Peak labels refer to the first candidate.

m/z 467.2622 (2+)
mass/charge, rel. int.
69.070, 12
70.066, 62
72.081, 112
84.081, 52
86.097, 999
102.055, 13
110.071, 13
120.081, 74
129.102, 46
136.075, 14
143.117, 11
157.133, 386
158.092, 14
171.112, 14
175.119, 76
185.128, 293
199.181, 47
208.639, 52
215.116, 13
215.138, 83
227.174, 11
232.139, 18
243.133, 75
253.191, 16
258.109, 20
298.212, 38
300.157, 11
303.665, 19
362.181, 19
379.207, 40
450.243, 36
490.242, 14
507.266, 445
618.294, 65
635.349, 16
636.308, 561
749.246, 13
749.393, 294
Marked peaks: 175.119 (y1), 232.139 (y2), 379.207 (y3), 450.243 (y4), 507.266 (y5), 636.308 (y6), 749.393 (y7), 185.128 (b2), 298.212 (b3), 158.092 (y1-NH3), 215.116 (y2-NH3), 362.181 (y3-NH3), 490.242 (y5-NH3), 618.294 (y6-H2O), 157.133 (a2), 199.181 (internal-LI-CO), 215.138 (internal-IE-CO), 227.174 (internal-LI), 243.133 (internal-IE), 258.109 (internal-EGA), 300.157 (internal-IEG), 86.097 (L/I immonium), 102.055 (E immonium), 120.081 (F immonium)
First choice: ALIEGAFGR
Reliability: near certain
Next best: n/a
Mods: none
Formula: C42H68N12O12
Calculated monoisotopic mass: 932.5080 Da
Matched intensity: 89%
Bonds covered: 7 of 8

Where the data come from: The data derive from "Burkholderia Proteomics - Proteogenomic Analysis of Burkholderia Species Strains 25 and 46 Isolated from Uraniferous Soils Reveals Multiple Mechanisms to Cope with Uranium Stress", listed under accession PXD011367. Species: Burkholderia sp. H5.7(2011). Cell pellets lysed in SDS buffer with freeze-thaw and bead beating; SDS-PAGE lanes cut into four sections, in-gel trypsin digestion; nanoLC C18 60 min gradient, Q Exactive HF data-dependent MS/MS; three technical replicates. Recorded for this sample: strain: SRS-46; genome: SAMN08567954; material: cells; treatment: untreated (no uranium); dose: 0 µM uranium; time: 1 day; medium: 4 M medium with 0.04% yeast extract. Enzyme: trypsin.